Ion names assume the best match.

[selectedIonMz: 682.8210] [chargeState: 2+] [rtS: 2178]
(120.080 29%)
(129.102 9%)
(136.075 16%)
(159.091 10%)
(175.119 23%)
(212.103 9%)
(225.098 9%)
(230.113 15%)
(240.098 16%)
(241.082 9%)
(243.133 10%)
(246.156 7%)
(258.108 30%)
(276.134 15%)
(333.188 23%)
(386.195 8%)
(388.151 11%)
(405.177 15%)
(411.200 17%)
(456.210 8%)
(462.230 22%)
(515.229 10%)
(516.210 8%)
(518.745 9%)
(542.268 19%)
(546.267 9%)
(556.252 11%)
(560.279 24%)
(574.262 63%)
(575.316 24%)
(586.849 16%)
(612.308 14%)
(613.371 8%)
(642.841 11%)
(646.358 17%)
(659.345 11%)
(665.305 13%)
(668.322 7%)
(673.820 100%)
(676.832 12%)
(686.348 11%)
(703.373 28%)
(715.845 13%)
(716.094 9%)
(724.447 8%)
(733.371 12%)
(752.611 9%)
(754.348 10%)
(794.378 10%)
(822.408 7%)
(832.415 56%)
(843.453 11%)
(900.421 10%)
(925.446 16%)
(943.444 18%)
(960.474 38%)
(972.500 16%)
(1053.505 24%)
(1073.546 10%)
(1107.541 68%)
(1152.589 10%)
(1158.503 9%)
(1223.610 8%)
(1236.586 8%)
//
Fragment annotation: 175.119 y1 +R; 246.156 y2 +A; 333.188 y3 +S; 462.230 y4 +E; 575.316 y5 +L; 703.373 y6 +Q; 832.415 y7 +E; 960.474 y8 +Q; 1107.541 y9 +F; 1236.586 y10 +E; 258.108 b2 +QE; 405.177 b3 +F; 686.348 y6-NH3; 943.444 y8-NH3; 240.098 b2-H2O; 241.082 b2-NH3; 388.151 b3-NH3; 515.229 b4-H2O; 516.210 b4-NH3; 230.113 a2; 673.820 prec-H2O²⁺; 243.133 int(LE); 276.134 int(FQ); 120.080 Imm-F
Suggested sequence: QEFQEQLESAR
Confidence: good
Molecular formula: C57H89N17O22
Explained intensity: 53%
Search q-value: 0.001
From protein: Methylcrotonoyl-CoA carboxylase subunit alpha, mitochondrial (MCCC1, Q96RQ3)
Residues: 222-232
Organism: Homo sapiens
Cleavage: one end was not made by the enzyme
Residues whose order the peaks leave open: none

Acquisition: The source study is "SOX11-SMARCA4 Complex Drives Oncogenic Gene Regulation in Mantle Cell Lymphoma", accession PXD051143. Sampled organism(s): Homo sapiens. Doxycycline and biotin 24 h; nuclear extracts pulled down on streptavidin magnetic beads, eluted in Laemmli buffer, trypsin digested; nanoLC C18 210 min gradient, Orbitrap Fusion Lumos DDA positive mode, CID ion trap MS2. Experimental condition: strain: JVM2; material: nuclear protein extract; genotype: BioID2-SOX11 fusion; treatment: doxycycline 0.1 ug/mL and biotin 50 uM; time: 24 h; extract: streptavidin pull-down of biotinylated proteins. The peptides come from proteins digested with trypsin. Fragment spectra were generated by HCD and measured on Orbitrap Fusion Lumos.